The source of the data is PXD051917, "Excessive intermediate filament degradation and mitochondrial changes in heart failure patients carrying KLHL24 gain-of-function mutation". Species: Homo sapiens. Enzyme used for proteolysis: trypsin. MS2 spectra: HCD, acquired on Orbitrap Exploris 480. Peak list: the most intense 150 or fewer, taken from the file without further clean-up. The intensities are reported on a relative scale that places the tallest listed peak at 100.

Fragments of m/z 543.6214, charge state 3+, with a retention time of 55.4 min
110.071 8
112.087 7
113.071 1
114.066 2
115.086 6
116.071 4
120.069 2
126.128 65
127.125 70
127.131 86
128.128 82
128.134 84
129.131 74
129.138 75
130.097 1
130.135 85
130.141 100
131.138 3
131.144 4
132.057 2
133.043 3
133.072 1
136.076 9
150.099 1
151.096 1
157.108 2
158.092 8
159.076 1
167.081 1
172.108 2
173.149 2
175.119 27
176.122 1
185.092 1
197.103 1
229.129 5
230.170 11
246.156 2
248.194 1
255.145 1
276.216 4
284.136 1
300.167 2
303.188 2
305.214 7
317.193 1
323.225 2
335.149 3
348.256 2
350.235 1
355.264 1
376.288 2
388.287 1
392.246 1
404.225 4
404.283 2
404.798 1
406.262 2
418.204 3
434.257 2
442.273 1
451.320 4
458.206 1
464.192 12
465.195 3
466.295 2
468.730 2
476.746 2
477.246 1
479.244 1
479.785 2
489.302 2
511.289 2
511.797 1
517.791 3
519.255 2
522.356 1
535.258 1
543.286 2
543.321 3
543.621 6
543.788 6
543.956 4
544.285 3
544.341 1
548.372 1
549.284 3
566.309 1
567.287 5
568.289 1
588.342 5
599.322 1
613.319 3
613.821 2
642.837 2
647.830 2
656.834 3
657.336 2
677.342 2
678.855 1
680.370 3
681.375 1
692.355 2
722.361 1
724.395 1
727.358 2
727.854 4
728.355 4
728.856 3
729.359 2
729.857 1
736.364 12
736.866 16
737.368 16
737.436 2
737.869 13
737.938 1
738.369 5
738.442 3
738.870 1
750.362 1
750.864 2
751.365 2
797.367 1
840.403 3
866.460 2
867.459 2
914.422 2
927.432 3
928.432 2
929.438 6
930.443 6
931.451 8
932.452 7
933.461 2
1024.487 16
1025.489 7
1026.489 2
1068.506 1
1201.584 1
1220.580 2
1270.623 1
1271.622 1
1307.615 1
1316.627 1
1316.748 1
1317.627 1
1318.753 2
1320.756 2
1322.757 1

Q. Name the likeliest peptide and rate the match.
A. (tmtpro)-SGRPSC(cam)LYSAAR
Confidence: 0.99

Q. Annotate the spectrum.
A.
imm. R-NH3: 112.09
tag reporter: 126.13
tag reporter: 127.13
tag reporter: 127.13
tag reporter: 128.13
tag reporter: 128.13
tag reporter: 129.13
tag reporter: 129.14
tag reporter: 130.14
tag reporter: 130.14
tag reporter: 131.14
tag reporter: 131.14
imm. C(cam): 133.04
imm. Y: 136.08
y1-H2O: 157.11
y1-NH3: 158.09
y1: 175.12
y1 13C: 176.12
y2-NH3: 229.13
y2: 246.16
y3-NH3: 300.17
b3^2: 303.19
intact tag: 305.21
y3: 317.19
b1: 392.25
y4: 404.23
internal-PSC(cam)L: 458.21
parent^3: 543.62
parent^3 13C: 543.96
parent^3 13C2: 544.29
y5: 567.29
y5 13C: 568.29
b3-NH3: 588.34
b8^2: 613.32
b8^2 13C: 613.82
b9-H2O^2: 647.83
b9^2: 656.83
b9^2 13C: 657.34
y6: 680.37
y6 13C: 681.38
b10^2: 692.36
y7: 840.40
y8: 927.43
y8 13C: 928.43
y9: 1024.49
y9 13C: 1025.49
y9 13C2: 1026.49
y11-NH3: 1220.58

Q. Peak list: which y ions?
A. y1, y2, y3, y4, y5, y6, y7, y8 and y9.

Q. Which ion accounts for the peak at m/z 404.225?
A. m/z 404.225, ion y4, the last 4 residues (SAAR), charge 1+.